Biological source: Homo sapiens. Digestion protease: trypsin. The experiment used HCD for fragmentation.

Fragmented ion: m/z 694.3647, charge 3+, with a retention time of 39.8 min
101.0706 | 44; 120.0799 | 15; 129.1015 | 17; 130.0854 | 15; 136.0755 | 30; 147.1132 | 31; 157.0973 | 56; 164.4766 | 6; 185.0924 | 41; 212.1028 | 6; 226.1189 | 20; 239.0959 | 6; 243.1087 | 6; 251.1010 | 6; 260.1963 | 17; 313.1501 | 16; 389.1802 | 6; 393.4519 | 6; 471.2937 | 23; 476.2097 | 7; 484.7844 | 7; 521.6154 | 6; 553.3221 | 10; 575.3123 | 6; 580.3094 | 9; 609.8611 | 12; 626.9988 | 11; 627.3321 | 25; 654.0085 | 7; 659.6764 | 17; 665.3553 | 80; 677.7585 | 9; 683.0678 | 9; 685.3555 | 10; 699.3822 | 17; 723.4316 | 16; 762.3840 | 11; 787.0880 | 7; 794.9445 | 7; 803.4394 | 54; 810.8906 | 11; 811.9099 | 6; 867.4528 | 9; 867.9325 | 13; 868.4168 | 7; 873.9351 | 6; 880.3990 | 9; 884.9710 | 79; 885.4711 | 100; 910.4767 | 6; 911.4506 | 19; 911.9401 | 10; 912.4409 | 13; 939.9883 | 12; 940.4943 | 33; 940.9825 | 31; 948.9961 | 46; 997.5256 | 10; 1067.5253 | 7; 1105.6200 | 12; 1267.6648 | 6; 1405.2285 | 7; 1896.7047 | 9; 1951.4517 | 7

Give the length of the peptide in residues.
17 residues in total.

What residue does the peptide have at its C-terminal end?
Lysine (K).

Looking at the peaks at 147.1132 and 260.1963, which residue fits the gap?
The observed gap, 113.0831, agrees with the residue mass of leucine or isoleucine (L/I), 113.0841.

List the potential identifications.
SPQYC(cam)QVIHRLPMPNLK
Posterior probability: 99%

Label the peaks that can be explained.
101.07: Imm-Q, 129.10: y1-H2O, 130.09: y1-NH3, 136.08: Imm-Y, 147.11: y1, 157.10: a2, 185.09: b2, 212.10: internal-PN, 226.12: internal-PQ, 260.20: y2, 313.15: b3, 389.18: internal-PQY, 471.29: y4, 476.21: b4, 484.78: y8^2, 553.32: y9^2, 609.86: y10^2, 665.36: y16^3, 699.38: y6, 723.43: y12^2, 803.44: y13^2, 884.97: y14^2, 885.47: y14^2 M+1, 911.45: b15^2, 940.49: y15-NH3^2, 949.00: y15^2, 997.53: y16^2, 1105.62: y9